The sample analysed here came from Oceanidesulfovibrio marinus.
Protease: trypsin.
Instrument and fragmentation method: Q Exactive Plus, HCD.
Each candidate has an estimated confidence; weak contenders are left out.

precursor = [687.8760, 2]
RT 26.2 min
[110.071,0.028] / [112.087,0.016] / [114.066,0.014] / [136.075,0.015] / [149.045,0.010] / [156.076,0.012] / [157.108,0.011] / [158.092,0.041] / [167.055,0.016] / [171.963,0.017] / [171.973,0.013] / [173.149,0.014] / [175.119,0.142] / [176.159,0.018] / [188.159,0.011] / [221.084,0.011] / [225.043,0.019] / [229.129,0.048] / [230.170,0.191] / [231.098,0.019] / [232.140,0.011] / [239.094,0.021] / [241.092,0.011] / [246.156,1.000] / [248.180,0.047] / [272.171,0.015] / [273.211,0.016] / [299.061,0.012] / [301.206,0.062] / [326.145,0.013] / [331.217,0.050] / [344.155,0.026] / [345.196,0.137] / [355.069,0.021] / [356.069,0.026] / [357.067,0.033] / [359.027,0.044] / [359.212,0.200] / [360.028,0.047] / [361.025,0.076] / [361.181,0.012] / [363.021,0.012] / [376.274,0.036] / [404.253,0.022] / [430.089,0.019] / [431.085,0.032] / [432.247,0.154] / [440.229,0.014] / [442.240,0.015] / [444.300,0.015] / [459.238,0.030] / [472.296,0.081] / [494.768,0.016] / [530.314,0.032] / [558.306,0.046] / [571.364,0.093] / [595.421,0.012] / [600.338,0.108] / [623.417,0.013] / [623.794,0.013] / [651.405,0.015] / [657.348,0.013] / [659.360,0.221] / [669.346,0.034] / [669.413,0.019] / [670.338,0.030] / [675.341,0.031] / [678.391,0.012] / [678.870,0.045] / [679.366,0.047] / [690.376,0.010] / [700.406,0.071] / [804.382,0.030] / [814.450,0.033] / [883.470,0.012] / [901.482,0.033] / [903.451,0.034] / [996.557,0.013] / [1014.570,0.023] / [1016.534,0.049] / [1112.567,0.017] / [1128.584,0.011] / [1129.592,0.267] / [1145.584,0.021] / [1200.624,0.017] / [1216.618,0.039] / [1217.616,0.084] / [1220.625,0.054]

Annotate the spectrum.
175.119 is y1, 246.156 is y2, 361.181 is y3, 675.341 is y6, 804.382 is y7, 903.451 is y8, 1016.534 is y9, 359.212 is b1, 472.296 is b2, 571.364 is b3, 700.406 is b4, 814.450 is b5, 901.482 is b6, 1014.570 is b7, 1129.592 is b8, 1200.624 is b9, 157.108 is y1-H2O, 158.092 is y1-NH3, 229.129 is y2-NH3, 344.155 is y3-NH3, 883.470 is b6-H2O, 996.557 is b7-H2O, 1112.567 is b8-NH3, 331.217 is a1, 444.300 is a2, 678.870 is precursor-H2O^2, 679.366 is precursor-NH3^2, 112.087 is imm. R-NH3, 230.170 is tag ion

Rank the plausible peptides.
(tmt)-ELVENSLDAR
Reliability: very high
Other possibilities: -